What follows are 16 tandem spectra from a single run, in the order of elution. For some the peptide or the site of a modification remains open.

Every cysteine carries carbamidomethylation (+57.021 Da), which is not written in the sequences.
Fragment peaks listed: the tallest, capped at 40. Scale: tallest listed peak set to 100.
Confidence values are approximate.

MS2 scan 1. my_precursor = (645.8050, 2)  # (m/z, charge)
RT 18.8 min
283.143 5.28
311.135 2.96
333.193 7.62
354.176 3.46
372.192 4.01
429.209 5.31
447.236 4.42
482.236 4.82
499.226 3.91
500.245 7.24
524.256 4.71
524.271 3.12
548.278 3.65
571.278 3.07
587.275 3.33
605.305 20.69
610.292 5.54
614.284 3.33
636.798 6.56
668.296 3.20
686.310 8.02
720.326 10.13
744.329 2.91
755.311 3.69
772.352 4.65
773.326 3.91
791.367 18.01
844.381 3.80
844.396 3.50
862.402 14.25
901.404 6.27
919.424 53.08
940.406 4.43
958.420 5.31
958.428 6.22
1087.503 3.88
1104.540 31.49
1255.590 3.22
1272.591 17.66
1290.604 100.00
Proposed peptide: ADGKGAADGTNWK 99%
PTMs: none
Organism: Escherichia coli
Fragment assignments:
* 333.193 = y2
* 354.176 = b4-H2O
* 372.192 = b4
* 429.209 = b5
* 447.236 = y3
* 482.236 = b6-H2O
* 500.245 = b6
* 524.271 = y10²⁺
* 548.278 = y4
* 571.278 = b7
* 605.305 = y5
* 610.292 = y12²⁺
* 636.798 = precursor-H2O²⁺
* 668.296 = b8-H2O
* 686.310 = b8
* 720.326 = y6
* 791.367 = y7
* 844.381 = b10
* 844.396 = y8-H2O
* 862.402 = y8
* 901.404 = y9-H2O
* 919.424 = y9
* 940.406 = b11-H2O
* 958.420 = b11
* 1087.503 = y11-NH3
* 1104.540 = y11
* 1290.604 = precursor

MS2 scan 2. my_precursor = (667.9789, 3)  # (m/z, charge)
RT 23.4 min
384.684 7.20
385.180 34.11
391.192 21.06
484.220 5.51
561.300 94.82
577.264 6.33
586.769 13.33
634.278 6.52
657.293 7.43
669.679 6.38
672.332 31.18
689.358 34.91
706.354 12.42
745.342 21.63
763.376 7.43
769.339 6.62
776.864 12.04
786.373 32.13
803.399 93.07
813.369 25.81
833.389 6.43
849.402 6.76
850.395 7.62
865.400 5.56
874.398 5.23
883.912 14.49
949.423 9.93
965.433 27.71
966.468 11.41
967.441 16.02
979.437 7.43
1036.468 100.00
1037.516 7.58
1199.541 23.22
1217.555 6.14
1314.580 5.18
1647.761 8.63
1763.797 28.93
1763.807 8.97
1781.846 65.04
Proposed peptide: GYTDRIGSDAYNQGLSER 99%
PTMs: none
Organism: Escherichia coli
Fragment assignments:
* 391.192 = y3
* 561.300 = y5
* 657.293 = b12²⁺
* 672.332 = y6-NH3
* 689.358 = y6
* 706.354 = b6
* 763.376 = b7
* 786.373 = y7-NH3
* 803.399 = y7
* 833.389 = b8-NH3
* 850.395 = b8
* 965.433 = b9
* 966.468 = y8
* 1036.468 = b10
* 1037.516 = y9
* 1199.541 = b11
* 1781.846 = y16

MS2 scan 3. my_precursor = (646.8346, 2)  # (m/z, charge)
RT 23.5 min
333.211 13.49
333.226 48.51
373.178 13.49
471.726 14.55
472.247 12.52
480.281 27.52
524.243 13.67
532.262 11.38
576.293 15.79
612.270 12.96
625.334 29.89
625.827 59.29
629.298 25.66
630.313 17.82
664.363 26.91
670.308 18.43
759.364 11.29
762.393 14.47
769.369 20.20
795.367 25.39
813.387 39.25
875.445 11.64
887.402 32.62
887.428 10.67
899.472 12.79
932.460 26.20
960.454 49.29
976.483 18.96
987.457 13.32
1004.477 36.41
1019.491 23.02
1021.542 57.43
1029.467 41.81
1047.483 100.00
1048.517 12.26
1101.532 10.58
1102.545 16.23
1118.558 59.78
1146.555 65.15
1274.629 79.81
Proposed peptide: [+43.0058]-VESRNPSFSVK 85% / anything else 15%
PTMs: carbamylation on the N-terminus
Organism: Escherichia coli
Fragment assignments:
* 333.211 = y3
* 471.726 = b8-H2O²⁺
* 480.281 = y4
* 524.243 = b9²⁺
* 612.270 = b5-NH3
* 629.298 = b5
* 664.363 = y6
* 795.367 = b7-H2O
* 813.387 = b7
* 932.460 = a8
* 960.454 = b8
* 1019.491 = a9
* 1021.542 = y9
* 1029.467 = b9-H2O
* 1047.483 = b9
* 1118.558 = a10
* 1146.555 = b10

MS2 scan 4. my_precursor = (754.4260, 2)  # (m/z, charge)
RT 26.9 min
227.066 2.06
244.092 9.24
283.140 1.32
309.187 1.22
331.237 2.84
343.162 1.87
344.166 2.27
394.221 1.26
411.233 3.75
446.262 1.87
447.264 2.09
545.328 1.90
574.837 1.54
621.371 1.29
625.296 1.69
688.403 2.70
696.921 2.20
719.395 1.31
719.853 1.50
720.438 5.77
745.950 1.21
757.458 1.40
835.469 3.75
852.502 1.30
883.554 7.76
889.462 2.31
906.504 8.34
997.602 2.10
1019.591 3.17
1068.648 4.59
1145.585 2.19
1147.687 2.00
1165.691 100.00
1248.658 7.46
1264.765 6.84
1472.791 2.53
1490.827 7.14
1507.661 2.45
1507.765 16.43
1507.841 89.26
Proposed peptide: DQVPANKPIVDAIK 99%
PTMs: none
Fragment assignments:
* 227.066 = b2-NH3
* 244.092 = b2
* 283.140 = internal-PAN
* 331.237 = y3
* 343.162 = b3
* 411.233 = internal-PANK
* 446.262 = y4
* 545.328 = y5
* 574.837 = y11-NH3²⁺
* 621.371 = internal-PANKPI
* 625.296 = b6
* 688.403 = y13-NH3²⁺
* 696.921 = y13²⁺
* 883.554 = y8
* 997.602 = y9
* 1068.648 = y10
* 1147.687 = y11-H2O
* 1165.691 = y11
* 1248.658 = b12
* 1264.765 = y12
* 1507.841 = precursor

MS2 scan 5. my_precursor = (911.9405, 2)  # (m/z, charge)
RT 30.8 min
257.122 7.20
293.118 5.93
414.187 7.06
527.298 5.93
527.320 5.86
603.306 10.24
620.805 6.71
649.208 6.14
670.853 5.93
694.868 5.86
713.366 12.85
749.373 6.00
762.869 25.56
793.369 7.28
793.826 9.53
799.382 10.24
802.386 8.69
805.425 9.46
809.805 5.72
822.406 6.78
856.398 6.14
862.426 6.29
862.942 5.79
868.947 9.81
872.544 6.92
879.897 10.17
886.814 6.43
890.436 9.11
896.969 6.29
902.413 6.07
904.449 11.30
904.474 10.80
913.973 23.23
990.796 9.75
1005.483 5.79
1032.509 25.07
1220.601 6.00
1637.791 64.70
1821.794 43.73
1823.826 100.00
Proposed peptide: LEGGFVGMAAAPSGASTGSR 60% / anything else 40%
Fragment assignments:
* 603.306 = b6
* 862.426 = b9
* 890.436 = y10
* 1032.509 = y12

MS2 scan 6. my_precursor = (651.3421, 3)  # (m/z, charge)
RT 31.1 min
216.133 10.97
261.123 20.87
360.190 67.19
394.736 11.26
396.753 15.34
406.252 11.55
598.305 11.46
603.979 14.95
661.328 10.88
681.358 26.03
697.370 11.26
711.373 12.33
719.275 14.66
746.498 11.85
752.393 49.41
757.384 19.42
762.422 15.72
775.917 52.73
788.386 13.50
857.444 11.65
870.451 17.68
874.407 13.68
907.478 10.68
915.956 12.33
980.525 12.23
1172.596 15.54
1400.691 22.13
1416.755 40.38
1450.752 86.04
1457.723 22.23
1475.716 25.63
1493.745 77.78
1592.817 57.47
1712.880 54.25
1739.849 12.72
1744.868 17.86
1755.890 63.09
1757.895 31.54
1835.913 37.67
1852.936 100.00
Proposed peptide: VPYVGVDKDNLAEFSK[+43.0058]K 35% / anything else 65%
Fragment assignments:
* 261.123 = internal-PY
* 360.190 = b3
* 681.358 = y5
* 752.393 = y6
* 1400.691 = b13
* 1493.745 = y13
* 1592.817 = y14
* 1755.890 = y15
* 1835.913 = y16-NH3
* 1852.936 = y16

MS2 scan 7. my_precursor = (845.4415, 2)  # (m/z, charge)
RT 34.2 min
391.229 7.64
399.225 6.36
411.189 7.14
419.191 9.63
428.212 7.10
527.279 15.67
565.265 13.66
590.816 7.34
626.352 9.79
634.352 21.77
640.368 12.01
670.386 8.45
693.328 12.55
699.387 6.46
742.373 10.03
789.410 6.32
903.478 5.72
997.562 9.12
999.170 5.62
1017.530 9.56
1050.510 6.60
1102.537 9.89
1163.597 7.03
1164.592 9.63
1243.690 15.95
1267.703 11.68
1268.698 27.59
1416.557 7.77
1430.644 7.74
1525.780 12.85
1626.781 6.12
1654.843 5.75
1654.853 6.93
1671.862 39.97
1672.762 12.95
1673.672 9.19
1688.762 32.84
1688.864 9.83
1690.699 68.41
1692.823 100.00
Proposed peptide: QIDAVLKTQGAAAFEGA 90%
PTMs: none
Organism: Escherichia coli
Fragment assignments:
* 399.225 = internal-IDAV
* 411.189 = b4-NH3
* 419.191 = internal-AAFE
* 428.212 = b4
* 527.279 = b5
* 565.265 = y6
* 634.352 = b13²⁺
* 640.368 = b6
* 693.328 = y8
* 699.387 = b14-NH3²⁺
* 997.562 = b9
* 1050.510 = y11
* 1163.597 = y12
* 1164.592 = y12+i
* 1267.703 = b13
* 1525.780 = b15-H2O

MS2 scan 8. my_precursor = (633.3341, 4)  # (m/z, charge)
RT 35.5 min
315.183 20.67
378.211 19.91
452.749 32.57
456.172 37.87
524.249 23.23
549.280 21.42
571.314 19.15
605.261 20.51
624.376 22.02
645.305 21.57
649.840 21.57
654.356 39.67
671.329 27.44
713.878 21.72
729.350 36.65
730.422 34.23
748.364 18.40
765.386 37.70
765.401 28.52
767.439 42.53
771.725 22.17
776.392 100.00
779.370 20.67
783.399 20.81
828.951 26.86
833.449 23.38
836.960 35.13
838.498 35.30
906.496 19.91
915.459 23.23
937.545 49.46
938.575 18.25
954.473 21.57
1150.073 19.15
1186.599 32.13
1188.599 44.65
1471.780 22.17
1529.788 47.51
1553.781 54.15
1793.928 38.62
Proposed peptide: GFGVPT[-18.0106]LIAVHPENDPKGEGMAIAK 30% / anything else 70%
Fragment assignments:
* 452.749 = y9²⁺
* 456.172 = internal-PEND
* 654.356 = b7
* 671.329 = y13-H2O²⁺
* 765.386 = b15²⁺
* 767.439 = b8
* 771.725 = b23³⁺
* 776.392 = y8
* 937.545 = b10
* 1529.788 = b15
* 1793.928 = b18-H2O

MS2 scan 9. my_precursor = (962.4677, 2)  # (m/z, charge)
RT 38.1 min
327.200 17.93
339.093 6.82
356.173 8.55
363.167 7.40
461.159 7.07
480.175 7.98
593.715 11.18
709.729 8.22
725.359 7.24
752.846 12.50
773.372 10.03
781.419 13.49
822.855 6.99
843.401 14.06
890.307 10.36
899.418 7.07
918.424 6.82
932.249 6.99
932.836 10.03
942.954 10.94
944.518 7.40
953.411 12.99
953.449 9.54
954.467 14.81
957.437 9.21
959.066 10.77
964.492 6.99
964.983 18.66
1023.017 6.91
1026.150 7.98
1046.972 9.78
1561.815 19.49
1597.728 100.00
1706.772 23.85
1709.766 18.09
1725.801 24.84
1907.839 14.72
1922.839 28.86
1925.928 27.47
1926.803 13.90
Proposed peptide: VVQPNATAWSEAGHISAW 65% / anything else 35%
Fragment assignments:
* 327.200 = b3
* 363.167 = y3
* 781.419 = b8
* 953.449 = precursor-H2O²⁺
* 957.437 = y9
* 1597.728 = y15
* 1725.801 = y16

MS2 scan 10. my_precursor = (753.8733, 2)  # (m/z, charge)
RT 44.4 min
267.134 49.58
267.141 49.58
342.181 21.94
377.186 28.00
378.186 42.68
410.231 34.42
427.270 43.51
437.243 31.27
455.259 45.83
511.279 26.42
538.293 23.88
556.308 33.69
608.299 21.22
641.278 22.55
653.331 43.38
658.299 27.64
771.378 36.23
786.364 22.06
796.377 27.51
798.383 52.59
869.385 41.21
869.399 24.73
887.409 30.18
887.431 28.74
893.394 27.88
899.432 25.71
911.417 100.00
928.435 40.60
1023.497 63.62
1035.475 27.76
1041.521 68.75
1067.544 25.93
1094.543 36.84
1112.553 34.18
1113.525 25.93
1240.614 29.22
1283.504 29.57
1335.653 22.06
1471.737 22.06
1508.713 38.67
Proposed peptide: GGLNLTNEELAQTF 99%
PTMs: none
Organism: Escherichia coli
Fragment assignments:
* 267.134 = y2
* 342.181 = b4
* 377.186 = y3-H2O
* 455.259 = b5
* 538.293 = b6-H2O
* 556.308 = b6
* 653.331 = b7-NH3
* 911.417 = b9-NH3
* 928.435 = b9
* 1023.497 = b10-H2O
* 1041.521 = b10
* 1094.543 = b11-H2O
* 1112.553 = b11
* 1240.614 = b12

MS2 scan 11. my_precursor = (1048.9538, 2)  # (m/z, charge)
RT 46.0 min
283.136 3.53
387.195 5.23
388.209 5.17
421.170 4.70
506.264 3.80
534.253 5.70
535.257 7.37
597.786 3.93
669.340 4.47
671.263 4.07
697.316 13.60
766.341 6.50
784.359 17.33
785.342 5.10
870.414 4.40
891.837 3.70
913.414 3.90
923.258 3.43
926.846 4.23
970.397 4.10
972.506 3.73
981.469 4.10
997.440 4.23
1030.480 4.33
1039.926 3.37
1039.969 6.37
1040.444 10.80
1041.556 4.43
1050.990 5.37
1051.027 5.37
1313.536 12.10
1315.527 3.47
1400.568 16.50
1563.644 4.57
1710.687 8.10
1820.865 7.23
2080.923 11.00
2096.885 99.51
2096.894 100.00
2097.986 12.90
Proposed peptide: SADLFYSPDGEM[+15.9949]FDVMEK 70% / SADLFYSPDGEMFDVM[+15.9949]EK 5% / anything else 25%
The fragments leave the site open.
Fragment assignments (best match):
* 506.264 = y4
* 534.253 = b5
* 697.316 = b6
* 766.341 = b7-H2O
* 784.359 = b7
* 1039.926 = precursor-H2O²⁺
* 1040.444 = precursor-NH3²⁺
* 1313.536 = y11
* 1400.568 = y12
* 1563.644 = y13
* 1710.687 = y14
* 2096.885 = precursor

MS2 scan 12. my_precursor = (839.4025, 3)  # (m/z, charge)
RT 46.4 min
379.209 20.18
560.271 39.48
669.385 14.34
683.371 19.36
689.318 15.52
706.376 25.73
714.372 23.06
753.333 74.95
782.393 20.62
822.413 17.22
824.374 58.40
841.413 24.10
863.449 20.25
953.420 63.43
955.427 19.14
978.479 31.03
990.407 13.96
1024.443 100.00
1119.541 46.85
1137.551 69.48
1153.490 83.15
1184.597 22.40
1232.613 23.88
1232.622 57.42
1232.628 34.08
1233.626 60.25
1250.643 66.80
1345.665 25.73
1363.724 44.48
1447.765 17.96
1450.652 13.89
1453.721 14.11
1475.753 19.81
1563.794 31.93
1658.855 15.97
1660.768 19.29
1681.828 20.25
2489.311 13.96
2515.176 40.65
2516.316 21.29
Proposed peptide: no confident match

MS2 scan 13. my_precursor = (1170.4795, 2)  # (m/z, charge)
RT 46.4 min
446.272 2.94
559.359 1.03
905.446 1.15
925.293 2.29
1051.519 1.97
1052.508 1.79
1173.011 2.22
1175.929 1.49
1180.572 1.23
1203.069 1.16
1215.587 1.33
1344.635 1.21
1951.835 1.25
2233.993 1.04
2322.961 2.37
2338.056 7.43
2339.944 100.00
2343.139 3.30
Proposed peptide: GCGDQEDYAEYFCDALGTIR 90%
PTMs: only the fixed ones
Organism: Escherichia coli
Fragment assignments:
* 446.272 = y4
* 559.359 = y5
* 905.446 = y8
* 925.293 = b8
* 1052.508 = y9
* 1215.587 = y10
* 1344.635 = y11
* 2339.944 = precursor

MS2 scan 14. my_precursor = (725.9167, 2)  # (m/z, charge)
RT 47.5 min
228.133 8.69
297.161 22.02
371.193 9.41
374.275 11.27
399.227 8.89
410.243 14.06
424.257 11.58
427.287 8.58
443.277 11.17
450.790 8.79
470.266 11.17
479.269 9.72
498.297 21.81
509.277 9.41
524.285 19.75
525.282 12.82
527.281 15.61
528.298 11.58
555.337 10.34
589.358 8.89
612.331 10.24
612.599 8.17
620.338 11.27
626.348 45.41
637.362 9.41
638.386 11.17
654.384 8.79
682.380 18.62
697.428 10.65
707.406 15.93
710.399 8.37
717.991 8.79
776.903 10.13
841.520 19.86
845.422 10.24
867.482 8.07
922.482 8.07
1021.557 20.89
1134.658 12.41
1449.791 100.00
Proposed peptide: VVADIAGVPAQINIA 70% / anything else 30%
Fragment assignments:
* 228.133 = internal-AGV
* 371.193 = internal-ADIA
* 399.227 = internal-VADI
* 410.243 = internal-PAQI
* 498.297 = b5
* 524.285 = internal-PAQIN
* 612.331 = y6-NH3
* 626.348 = b7
* 637.362 = internal-PAQINI
* 707.406 = b8-H2O
* 1021.557 = b11
* 1134.658 = b12

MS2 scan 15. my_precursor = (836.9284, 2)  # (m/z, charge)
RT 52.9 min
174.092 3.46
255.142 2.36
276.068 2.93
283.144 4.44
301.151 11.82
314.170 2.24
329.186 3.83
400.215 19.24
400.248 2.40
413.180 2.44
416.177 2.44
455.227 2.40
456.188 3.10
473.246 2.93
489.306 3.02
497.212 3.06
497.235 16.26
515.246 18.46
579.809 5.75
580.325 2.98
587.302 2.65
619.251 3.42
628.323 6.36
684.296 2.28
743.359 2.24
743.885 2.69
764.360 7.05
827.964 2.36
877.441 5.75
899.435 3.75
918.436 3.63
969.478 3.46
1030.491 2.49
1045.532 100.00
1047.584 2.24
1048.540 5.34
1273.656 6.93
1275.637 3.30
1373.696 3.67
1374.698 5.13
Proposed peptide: [+43.0058]-GTVVDIPALCDALASK 40% / anything else 60%
Fragment assignments:
* 283.144 = b3-H2O
* 301.151 = b3
* 314.170 = internal-VVD
* 400.215 = b4
* 400.248 = y4-H2O
* 489.306 = y5
* 497.235 = b5-H2O
* 515.246 = b5
* 579.809 = y11²⁺
* 587.302 = y6-NH3
* 628.323 = b6
* 764.360 = y7
* 877.441 = y8
* 1045.532 = y10
* 1273.656 = y12

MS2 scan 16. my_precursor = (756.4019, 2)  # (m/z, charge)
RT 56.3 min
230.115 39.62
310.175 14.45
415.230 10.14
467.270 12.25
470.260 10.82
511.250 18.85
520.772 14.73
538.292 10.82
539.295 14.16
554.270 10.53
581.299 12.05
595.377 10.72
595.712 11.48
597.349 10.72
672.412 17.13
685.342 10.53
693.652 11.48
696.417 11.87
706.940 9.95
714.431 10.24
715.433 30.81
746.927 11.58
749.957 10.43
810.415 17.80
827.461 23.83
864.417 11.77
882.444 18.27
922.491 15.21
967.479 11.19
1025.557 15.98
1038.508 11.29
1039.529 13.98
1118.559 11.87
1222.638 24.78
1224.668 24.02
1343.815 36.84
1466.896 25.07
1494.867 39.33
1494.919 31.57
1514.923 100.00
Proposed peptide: DLLGATNPANALAGTL 85% / anything else 15%
PTMs: none
Organism: Escherichia coli
Fragment assignments:
* 470.260 = b5
* 685.342 = b7
* 827.461 = y9
* 967.479 = b10
* 1038.508 = b11
* 1222.638 = b13

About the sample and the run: The study covers Saccharomyces cerevisiae and Escherichia coli str. K-12 substr. W3110. Sample details: extract: newly synthesised protein eluate (amino acid-blocked streptavidin beads). Cleavage enzyme: trypsin. Instrument = Bruker Daltonics timsTOF series.